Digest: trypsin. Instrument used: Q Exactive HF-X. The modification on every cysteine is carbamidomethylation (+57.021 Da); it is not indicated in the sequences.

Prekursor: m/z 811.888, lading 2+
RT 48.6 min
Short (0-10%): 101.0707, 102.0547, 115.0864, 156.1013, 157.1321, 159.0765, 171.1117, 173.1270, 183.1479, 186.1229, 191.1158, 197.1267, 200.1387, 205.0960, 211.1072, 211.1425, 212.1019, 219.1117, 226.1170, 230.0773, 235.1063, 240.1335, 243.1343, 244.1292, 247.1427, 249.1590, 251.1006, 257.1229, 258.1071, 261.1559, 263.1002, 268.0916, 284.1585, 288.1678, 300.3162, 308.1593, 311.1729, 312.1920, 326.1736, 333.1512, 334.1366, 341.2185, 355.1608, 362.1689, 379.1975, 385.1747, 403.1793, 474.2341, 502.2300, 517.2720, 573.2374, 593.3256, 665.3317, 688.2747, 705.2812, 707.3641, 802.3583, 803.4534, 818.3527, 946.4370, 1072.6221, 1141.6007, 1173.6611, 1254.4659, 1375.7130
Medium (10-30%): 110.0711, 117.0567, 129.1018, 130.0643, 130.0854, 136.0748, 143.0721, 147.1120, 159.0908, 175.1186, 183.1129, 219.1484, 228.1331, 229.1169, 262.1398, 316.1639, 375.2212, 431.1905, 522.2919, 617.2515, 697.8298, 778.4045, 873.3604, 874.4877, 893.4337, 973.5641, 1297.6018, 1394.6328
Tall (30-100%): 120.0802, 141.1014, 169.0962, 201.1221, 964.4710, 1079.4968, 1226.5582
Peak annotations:
147.1120 → y1
262.1398 → y2
375.2212 → y3
522.2919 → y4
593.3256 → y5
707.3641 → y6
778.4045 → y7
893.4337 → y8
964.4710 → y9
1079.4968 → y10
1226.5582 → y11
1297.6018 → y12
697.8298 → y13 2+
229.1169 → b2
326.1736 → b3
129.1018 → y1-H2O
130.0854 → y1-NH3
244.1292 → y2-H2O
211.1072 → b2-H2O
308.1593 → b3-H2O
379.1975 → b4-H2O
102.0547 → a1
201.1221 → a2
141.1014 → int(PA-CO)
169.0962 → int(PA)
191.1158 → int(AF-CO)
197.1267 → int(VP)
219.1117 → int(AF)
235.1063 → int(FD-CO)
257.1229 → int(ANA)
258.1071 → int(ADA)
263.1002 → int(FD)
316.1639 → int(PAF)
333.1512 → int(NAF)
334.1366 → int(AFD)
431.1905 → int(PAFD)
502.2300 → int(PAFDA)
617.2515 → int(PAFDAD)
120.0802 → immonium F
Matches: {"EVPAFDADANAFLDK": "99%"}
Calculated mass: 1621.7624 Da; Matched intensity: 64%; Cleavages seen: 13 of 14; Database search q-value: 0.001